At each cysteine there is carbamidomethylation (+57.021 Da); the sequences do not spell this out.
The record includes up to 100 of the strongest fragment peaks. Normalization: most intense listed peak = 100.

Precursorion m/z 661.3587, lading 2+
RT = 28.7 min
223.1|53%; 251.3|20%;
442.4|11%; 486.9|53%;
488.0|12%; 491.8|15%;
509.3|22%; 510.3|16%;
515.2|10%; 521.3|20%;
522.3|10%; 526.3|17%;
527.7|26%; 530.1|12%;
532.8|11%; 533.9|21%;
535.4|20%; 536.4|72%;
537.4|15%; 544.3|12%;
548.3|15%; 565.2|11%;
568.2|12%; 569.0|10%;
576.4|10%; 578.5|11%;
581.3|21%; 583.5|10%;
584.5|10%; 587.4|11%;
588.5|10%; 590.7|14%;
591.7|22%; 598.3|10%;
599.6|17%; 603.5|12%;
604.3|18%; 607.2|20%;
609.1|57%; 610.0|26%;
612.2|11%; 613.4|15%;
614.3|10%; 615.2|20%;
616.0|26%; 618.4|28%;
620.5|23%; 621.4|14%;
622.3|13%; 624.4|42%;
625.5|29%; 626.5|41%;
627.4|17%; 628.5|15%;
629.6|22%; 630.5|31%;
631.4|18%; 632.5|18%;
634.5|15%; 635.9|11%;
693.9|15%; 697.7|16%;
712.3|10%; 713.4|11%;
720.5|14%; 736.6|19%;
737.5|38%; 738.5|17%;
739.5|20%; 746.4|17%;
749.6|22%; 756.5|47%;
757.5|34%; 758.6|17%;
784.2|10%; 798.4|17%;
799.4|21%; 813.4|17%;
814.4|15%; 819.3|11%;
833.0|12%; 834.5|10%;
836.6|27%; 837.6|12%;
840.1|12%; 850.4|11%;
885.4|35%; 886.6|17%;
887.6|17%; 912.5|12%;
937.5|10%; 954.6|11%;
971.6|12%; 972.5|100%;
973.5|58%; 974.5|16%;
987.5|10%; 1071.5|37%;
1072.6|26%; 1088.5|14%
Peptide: SYVSEK[Label:2H(4)]DVTSAK[Label:2H(4)] [99%]
Mods: a SILAC label on K6 and a SILAC label on K12 | Precursor mass error: +1.2 ppm | Share of listed intensity explained: 30% | Bonds covered: 7 of 11 | From protein: Leucine-rich PPR motif-containing protein, mitochondrial (LRPPRC, P42704) | Location: 1327-1338 | Protein's organism: Homo sapiens | Neutral mass: 1320.703 Da
Identified fragments: y5 509.3, y6 624.4, y7 756.5, y8 885.4, y9 972.5, y9^2 486.9, y10 1071.5, y10^2 536.4, b7 813.4, b8 912.5, b5-H2O 548.3, a2 223.1, y8 iso1 886.6, y9 iso1 973.5, y10 iso1 1072.6

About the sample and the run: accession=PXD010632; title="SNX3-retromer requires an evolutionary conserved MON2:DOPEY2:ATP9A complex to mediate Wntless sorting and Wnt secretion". The sample was prepared from Homo sapiens. Recorded for this sample: strain: RPE-1; material: cell lysate; extract: GFP nanotrap immunoprecipitation; silac channels: GFP (light), GFP-SNX3 (medium), GFP-SNX12 (heavy). Proteins were proteolysed with trypsin. Instrument = LTQ Orbitrap Velos; fragmentation = CID. Expect fragment mass errors of up to 0.5 m/z.